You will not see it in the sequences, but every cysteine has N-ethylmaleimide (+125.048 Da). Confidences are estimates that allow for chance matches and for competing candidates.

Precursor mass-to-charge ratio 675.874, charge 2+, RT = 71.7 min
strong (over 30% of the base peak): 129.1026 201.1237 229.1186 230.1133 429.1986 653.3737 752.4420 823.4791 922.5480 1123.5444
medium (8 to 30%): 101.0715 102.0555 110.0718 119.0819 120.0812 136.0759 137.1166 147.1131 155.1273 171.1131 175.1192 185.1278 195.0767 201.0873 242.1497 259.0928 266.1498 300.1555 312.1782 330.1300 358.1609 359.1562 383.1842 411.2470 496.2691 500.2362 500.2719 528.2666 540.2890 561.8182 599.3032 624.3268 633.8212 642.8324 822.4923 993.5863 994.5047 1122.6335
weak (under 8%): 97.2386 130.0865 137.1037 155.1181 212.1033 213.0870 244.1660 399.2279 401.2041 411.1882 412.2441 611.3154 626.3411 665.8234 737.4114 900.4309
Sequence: VEEAVAVLQ[+0.9840]VHR (almost certain, 99%)
Modified residues: deamidation on Q9
Molecular formula: C59H99N17O19
Share of listed intensity explained: 61%
Bonds covered: 11 of 11
Protein: Polyadenylate-binding protein (pAbp, P21187)
Residues: 617-628
Protein's organism: Drosophila melanogaster
Precursor neutral mass: 1349.733 Da
Identified fragments: 102.06 [immonium E] | 110.07 [immonium H] | 171.11 [internal-AV] | 175.12 [y1] | 201.09 [internal-EA] | 201.12 [a2] | 229.12 [b2] | 242.15 [internal-AVA] | 259.09 [internal-EE] | 300.16 [internal-EAV] | 312.18 [y2] | 330.13 [internal-EEA] | 358.16 [b3] | 401.20 [a4] | 411.19 [b4-H2O] | 411.25 [y3] | 412.24 [y7++] | 429.20 [b4] | 500.27 [a5] | 528.27 [b5] | 540.29 [y4] | 561.82 [y10++] | 599.30 [b6] | 626.34 [y11++] | 653.37 [y5] | 752.44 [y6] | 823.48 [y7] | 922.55 [y8] | 993.59 [y9] | 1122.63 [y10]

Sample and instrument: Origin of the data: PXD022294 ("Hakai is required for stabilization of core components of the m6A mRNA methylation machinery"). Source species: Drosophila melanogaster. Conditions of this sample: strain: S2R+; material: cells; silac mix: Hakai knockdown (heavy) vs lacZ control knockdown (light), forward. Proteins were subjected to digestion with trypsin. Spectra were acquired by HCD fragmentation; the instrument was Q Exactive Plus.